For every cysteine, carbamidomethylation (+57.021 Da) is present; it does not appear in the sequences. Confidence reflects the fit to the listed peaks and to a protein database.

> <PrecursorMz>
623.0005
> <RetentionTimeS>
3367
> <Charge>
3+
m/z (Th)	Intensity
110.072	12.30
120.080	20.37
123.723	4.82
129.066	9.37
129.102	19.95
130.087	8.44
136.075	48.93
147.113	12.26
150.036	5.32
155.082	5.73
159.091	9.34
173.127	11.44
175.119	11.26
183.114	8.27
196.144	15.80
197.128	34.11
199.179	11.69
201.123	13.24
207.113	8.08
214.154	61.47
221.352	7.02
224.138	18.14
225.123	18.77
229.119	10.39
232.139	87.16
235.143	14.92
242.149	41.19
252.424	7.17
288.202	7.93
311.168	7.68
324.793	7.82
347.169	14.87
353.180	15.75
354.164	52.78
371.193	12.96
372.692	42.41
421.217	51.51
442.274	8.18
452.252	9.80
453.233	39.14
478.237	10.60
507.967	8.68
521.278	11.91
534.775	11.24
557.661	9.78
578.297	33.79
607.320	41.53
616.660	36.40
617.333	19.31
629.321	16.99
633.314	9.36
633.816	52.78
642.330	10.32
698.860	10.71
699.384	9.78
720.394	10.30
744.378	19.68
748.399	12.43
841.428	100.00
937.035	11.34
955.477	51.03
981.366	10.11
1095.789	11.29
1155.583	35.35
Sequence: QLEVLQSINPHFLDGR picked at isotope +1
ID confidence: 90%
Could also be: nothing close
Intensity explained: 73%
Backbone bonds with an ion: 13 of 15
Protein match: G2/mitotic-specific cyclin-B2 (CCNB2, O95067)
Species: Homo sapiens
Order taken from the database: Q1-L2, F12-L13
Annotated peaks: y1 (175.119); y2 (232.139); y3 (347.169); y5 (607.320); y6 (744.378); y6^2+ (372.692); y7 (841.428); y7^2+ (421.217); y8 (955.477); y8^2+ (478.237); y9^2+ (534.775); y10 (1155.583); y10^2+ (578.297); y11^2+ (642.330); y12^2+ (698.860); y13^2+ (748.399); b2 (242.149); b3 (371.193); y11-H2O^2+ (633.314); y11-NH3^2+ (633.816); b2-H2O (224.138); b2-NH3 (225.123); b3-H2O (353.180); b3-NH3 (354.164); b4-H2O (452.252); b4-NH3 (453.233); a2 (214.154); precursor-H2O^3+ (616.660); int. SI-CO (173.127); int. SI-H2O (183.114); int. SI (201.123); int. EV (229.119); imm. H (110.072); imm. F (120.080)

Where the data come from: The biological source of the sample is Homo sapiens. Protease used: trypsin. Which fragmentation method? HCD.